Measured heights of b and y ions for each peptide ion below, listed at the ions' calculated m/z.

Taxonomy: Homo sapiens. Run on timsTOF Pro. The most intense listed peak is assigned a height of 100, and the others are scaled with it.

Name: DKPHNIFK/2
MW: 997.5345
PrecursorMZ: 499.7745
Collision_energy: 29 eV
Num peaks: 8
294.181 24 y2+
478.241 28 b4+
521.308 35 y4+
592.284 34 b5+
658.367 37 y5+
705.368 29 b6+
755.420 100 y6+
852.436 31 b7+

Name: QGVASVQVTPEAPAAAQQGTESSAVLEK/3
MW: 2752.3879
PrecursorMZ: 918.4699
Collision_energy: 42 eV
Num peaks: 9
542.293 82 b6+
733.409 75 y7+
769.420 66 b8+
793.905 100 y16++
870.468 55 b9+
963.499 65 y9+
1020.521 33 y10+
1148.579 64 y11+
1167.600 34 b12+

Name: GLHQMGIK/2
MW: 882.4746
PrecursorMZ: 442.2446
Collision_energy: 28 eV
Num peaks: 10
260.197 49 y2+
308.172 57 b3+
317.218 67 y3+
436.230 59 b4+
448.259 59 y4+
567.271 47 b5+
576.317 72 y5+
624.292 65 b6+
713.376 100 y6+
737.376 29 b7+

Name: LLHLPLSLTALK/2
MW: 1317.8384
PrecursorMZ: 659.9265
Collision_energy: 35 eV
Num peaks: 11
364.234 48 b3+
432.282 39 y4+
477.318 41 b4+
574.371 12 b5+
632.398 28 y6+
745.482 30 y7+
774.487 26 b7+
842.535 100 y8+
887.571 36 b8+
955.619 45 y9+
1092.678 45 y10+

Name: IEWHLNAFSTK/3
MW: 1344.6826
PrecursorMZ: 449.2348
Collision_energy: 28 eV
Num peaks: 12
248.160 68 y2+
335.193 36 y3+
459.246 62 y8++
482.261 36 y4+
552.285 44 y9++
553.298 33 y5+
566.272 41 b4+
616.807 38 y10++
667.341 100 y6+
780.425 25 y7+
917.484 55 y8+
1011.505 46 b8+

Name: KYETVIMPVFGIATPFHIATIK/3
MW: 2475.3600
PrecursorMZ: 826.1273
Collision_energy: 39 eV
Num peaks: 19
421.208 82 b3+
481.754 67 b8++
514.300 100 y9++
633.334 37 b11++
634.872 81 y12++
682.425 66 y6+
708.406 60 y13++
734.408 42 b6+
806.466 58 y15++
865.449 58 b7+
871.987 77 y16++
926.546 81 y8+
928.529 52 y17++
1027.594 48 y9+
1028.587 37 y19++
1098.631 58 y10+
1208.638 46 b10+
1211.715 47 y11+
1265.660 35 b11+

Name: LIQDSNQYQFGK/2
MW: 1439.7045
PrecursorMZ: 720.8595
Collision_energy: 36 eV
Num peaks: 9
351.203 100 y3+
470.261 98 b4+
479.261 63 y4+
557.293 86 b5+
642.325 96 y5+
884.426 74 y7+
971.458 80 y8+
1086.485 46 y9+
1214.544 41 y10+

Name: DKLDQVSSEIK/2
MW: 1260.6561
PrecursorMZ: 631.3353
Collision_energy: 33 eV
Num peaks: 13
260.197 62 y2+
357.213 61 b3+
472.240 55 b4+
476.271 76 y4+
563.304 54 y5+
662.372 82 y6+
699.367 44 b6+
790.430 72 y7+
873.431 97 b8+
905.457 100 y8+
1002.474 100 b9+
1018.542 53 y9+
1115.558 44 b10+

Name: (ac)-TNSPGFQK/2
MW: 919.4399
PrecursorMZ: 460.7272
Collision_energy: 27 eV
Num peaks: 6
275.171 100 y2+
422.240 83 y3+
442.193 99 b4+
499.215 71 b5+
646.283 64 b6+
774.342 86 b7+

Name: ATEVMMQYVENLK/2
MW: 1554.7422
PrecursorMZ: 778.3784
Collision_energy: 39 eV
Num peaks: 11
302.135 42 b3+
401.203 63 b4+
503.282 29 y4+
532.244 21 b5+
602.351 28 y5+
765.414 52 y6+
791.343 100 b7+
893.473 13 y7+
1024.513 32 y8+
1155.554 58 y9+
1254.622 72 y10+

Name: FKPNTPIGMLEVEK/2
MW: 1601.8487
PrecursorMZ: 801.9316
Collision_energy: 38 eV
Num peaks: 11
373.223 36 b3+
504.266 46 y4+
588.314 75 b5+
748.391 100 y6+
805.412 27 y7+
918.496 42 y8+
1015.549 37 y9+
1116.597 28 y10+
1228.639 27 b11+
1327.693 42 y12+
1327.708 36 b12+

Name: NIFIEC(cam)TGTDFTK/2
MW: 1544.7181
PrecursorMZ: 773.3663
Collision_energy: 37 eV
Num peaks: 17
228.134 40 b2+
248.160 33 y2+
375.203 62 b3+
395.229 46 y3+
488.287 31 b4+
510.256 56 y4+
611.304 43 y5+
617.329 42 b5+
668.325 43 y6+
769.373 64 y7+
777.360 23 b6+
878.408 6 b7+
929.403 38 y8+
935.429 25 b8+
1058.446 100 y9+
1171.530 36 y10+
1318.598 88 y11+